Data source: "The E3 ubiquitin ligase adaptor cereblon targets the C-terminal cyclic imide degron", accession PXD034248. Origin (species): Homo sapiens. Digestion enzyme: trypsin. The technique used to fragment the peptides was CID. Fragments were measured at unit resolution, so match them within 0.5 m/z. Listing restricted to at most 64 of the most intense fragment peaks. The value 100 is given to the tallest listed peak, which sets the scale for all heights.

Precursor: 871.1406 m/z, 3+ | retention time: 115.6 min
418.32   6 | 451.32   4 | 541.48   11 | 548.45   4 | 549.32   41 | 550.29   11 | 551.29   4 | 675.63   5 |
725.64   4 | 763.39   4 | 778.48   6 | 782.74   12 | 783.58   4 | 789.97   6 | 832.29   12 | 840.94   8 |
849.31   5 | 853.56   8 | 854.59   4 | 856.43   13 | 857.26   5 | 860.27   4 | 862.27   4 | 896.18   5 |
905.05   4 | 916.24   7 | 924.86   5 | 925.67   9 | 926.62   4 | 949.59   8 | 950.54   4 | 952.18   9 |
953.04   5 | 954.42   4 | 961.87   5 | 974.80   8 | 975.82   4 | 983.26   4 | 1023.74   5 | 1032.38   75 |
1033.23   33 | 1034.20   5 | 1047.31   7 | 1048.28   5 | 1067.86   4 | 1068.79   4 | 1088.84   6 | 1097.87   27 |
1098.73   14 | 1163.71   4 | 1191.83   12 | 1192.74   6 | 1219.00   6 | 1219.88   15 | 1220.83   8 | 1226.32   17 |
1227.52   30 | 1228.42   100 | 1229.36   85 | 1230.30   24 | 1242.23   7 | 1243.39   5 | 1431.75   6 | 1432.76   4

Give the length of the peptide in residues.
Length: 21 residues.

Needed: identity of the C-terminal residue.
Arginine, R.

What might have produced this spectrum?
(+304.21)-LTGMAFRVPTANVSVVDLTC(+57.02)R
Est. probability: 0.99

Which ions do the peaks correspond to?
b7^2 (541.48) | a3 (548.45) | y4 (549.32) | y4 isotope (550.29) | b11^2 (725.64) | y6 (763.39) | b5 (778.48) | b12^2 (782.74) | b13^2 (832.29) | b6 (925.67) | b6 isotope (926.62) | y8 (949.59) | y8 isotope (950.54) | b16^2 (974.80) | b17^2 (1032.38) | y19^2 (1047.31) | y20^2 (1097.87) | b8-NH3 (1163.71) | y13 (1431.75) | y13 isotope (1432.76)

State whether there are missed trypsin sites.
Missed sites: 1, after R7.

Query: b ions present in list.
b5, b6, b7, b11, b12, b13, b16 and b17.

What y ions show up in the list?
y4, y6, y8, y13, y19 and y20.

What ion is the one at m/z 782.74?
m/z: 782.74 | Ion: b12^2 | Description: the first 12 residues (LTGMAFRVPTAN), charge 2+